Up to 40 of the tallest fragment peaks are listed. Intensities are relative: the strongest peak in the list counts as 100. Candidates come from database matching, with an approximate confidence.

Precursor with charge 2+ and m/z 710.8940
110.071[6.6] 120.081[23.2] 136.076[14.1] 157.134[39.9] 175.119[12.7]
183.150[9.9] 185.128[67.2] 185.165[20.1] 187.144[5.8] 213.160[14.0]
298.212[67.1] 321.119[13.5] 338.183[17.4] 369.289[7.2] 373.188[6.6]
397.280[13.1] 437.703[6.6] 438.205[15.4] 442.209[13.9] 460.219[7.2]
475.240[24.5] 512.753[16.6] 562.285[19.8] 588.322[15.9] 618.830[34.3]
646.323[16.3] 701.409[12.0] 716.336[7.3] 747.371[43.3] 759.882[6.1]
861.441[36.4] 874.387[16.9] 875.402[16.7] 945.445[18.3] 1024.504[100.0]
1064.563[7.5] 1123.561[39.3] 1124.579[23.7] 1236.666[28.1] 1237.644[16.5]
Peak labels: imm. H (110.071), imm. Y (136.076), a2 (157.134), y1 (175.119), b2 (185.128), int. LV-CO (185.165), int. LV (213.160), b3 (298.212), y2 (338.183), b4 (397.280), y3 (475.240), y7^2+ (512.753), y8^2+ (562.285), y4 (588.322), y9^2+ (618.830), y5 (701.409), y6 (861.441), y7 (1024.504), y8 (1123.561), y9 (1236.666)
Possible sequences:
1. AILVYC(+57.02)LLHYR - 0.99
Molecular formula: C67H105N17O15S
Monoisotopic mass: 1419.7697 Da
Bonds covered: 9 of 10
From protein: Chromodomain-helicase-DNA-binding protein 8 (CHD8, Q9HCK8)
Observed mass: 1419.773 Da

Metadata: Sample origin: Homo sapiens. The proteins were cleaved with trypsin. Fragmented by HCD.